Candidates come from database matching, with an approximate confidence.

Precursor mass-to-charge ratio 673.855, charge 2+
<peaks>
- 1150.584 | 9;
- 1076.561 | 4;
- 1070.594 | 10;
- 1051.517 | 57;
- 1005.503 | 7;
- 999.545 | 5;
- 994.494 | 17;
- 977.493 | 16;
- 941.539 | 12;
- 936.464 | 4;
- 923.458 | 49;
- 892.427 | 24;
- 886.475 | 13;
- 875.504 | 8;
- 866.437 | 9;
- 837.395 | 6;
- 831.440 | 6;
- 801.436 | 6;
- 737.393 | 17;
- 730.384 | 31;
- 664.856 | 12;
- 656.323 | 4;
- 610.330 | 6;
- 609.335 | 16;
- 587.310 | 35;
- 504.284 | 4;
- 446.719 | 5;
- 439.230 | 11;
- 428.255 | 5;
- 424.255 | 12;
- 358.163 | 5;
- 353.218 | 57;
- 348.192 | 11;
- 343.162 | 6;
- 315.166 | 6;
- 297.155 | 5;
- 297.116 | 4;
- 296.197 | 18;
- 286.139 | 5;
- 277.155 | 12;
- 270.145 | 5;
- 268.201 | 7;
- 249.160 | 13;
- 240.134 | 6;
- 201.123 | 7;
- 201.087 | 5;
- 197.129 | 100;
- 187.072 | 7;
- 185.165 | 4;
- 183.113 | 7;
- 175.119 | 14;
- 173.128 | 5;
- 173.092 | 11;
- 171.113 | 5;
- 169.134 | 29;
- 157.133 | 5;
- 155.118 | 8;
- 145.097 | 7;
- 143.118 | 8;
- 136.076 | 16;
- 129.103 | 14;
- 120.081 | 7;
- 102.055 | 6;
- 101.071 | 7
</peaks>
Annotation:
* 101.071 = immonium Q
* 102.055 = immonium E
* 136.076 = immonium Y
* 143.118 = internal-GL-CO
* 169.134 = a2
* 171.113 = internal-GL
* 175.119 = y1
* 187.072 = internal-GE
* 197.129 = b2
* 268.201 = a3
* 296.197 = b3
* 353.218 = b4
* 424.255 = b5
* 439.230 = y3
* 609.335 = y5
* 664.856 = precursor-H2O²⁺
* 737.393 = y6
* 866.437 = y7
* 923.458 = y8
* 994.494 = y9
* 1051.517 = y10
* 1150.584 = y11
Proposed peptides: {"(+26)-LGVGAGEQGLTYR": "high"}
Calculated mass: 1345.6990 Da
Bonds covered: 9 of 12

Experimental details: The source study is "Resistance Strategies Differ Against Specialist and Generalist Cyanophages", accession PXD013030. Conditions of this sample: organism: Synechococcus; treatment: cyanophage infection. The protease used was trypsin. Fragment spectra were generated by HCD and measured on Q Exactive.